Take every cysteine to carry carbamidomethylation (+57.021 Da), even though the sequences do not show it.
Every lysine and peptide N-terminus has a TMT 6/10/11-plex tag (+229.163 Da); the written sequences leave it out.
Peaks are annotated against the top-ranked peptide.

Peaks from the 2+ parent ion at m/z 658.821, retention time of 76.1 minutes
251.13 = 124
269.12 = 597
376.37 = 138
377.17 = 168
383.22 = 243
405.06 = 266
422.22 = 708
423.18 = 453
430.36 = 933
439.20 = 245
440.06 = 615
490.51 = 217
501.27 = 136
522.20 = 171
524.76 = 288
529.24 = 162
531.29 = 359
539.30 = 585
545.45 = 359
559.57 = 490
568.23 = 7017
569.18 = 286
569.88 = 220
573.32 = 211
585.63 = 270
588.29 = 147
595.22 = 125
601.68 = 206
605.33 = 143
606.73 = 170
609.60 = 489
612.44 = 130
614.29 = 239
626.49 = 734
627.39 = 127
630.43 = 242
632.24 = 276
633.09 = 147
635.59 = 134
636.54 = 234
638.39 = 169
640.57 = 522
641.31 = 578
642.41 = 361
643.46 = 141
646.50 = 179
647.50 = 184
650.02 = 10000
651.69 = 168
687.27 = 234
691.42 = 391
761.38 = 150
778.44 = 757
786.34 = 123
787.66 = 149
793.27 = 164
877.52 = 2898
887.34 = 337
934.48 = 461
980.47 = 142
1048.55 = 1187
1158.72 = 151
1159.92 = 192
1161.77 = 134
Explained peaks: 269.12 = y2 +SY, 383.22 = y3 +N, 440.06 = y4 +G, 539.30 = y5 +V, 887.34 = y8 +TCS, 430.36 = b2 +TV, 531.29 = b3 +T, 691.42 = b4 +C, 778.44 = b5 +S, 877.52 = b6 +V, 934.48 = b7 +G, 1048.55 = b8 +N, 422.22 = y4-H2O, 650.02 = precursor-H2O 2+
Call: TVTCSVGNSY, probability 99%
Modifications: only the fixed ones
Calculated monoisotopic mass: 1315.6281 Da
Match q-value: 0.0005

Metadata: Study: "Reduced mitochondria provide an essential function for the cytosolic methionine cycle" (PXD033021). The sample material stems from Paratrimastix pyriformis. Experimental condition: material: cells; tmt channels: differential centrifugation subcellular fractions (LOPIT). The sample was digested using trypsin. MS2 spectra: CID, acquired on Orbitrap Fusion. Fragment tolerance: 0.5 m/z.